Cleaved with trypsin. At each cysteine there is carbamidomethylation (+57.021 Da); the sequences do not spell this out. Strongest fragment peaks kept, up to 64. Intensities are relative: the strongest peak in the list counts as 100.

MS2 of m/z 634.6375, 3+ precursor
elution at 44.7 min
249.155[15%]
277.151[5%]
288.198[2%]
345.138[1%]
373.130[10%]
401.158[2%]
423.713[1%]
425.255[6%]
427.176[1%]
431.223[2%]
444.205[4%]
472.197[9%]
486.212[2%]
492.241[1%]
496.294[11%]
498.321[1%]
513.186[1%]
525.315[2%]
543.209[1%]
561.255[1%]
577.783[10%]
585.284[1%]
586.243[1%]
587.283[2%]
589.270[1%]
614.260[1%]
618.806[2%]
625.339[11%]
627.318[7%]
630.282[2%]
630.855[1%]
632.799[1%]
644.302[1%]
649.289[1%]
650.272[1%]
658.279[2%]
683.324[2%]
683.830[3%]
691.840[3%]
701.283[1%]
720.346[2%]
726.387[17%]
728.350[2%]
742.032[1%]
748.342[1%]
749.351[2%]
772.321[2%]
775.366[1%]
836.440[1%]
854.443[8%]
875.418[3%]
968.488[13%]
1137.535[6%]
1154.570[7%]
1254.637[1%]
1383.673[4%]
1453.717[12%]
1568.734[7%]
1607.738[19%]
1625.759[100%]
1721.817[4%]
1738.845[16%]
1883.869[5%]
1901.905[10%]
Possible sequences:
#1 YIGDAEVWNQTEAHIR: 99%
Modified residues: none | Chemical formula: C84H124N24O27 | Monoisotopic mass: 1900.9068 Da | Error: -8.5 ppm | Bond coverage: 14 of 15 | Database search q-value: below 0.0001
What each peak is: {"288.198": "y2", "425.255": "y3", "496.294": "y4", "625.339": "y5", "726.387": "y6", "854.443": "y7", "968.488": "y8", "1154.570": "y9", "577.783": "y9++", "627.318": "y10++", "691.840": "y11++", "1453.717": "y12", "1568.734": "y13", "1625.759": "y14", "1738.845": "y15", "277.151": "b2", "649.289": "b6", "748.342": "b7", "836.440": "y7-H2O", "1137.535": "y9-NH3", "618.806": "y10-NH3++", "683.324": "y11-NH3++", "1607.738": "y14-H2O", "1721.817": "y15-NH3", "249.155": "a2", "1901.905": "prec", "373.130": "internal GDAE", "683.830": "y11-NH3++ iso1"}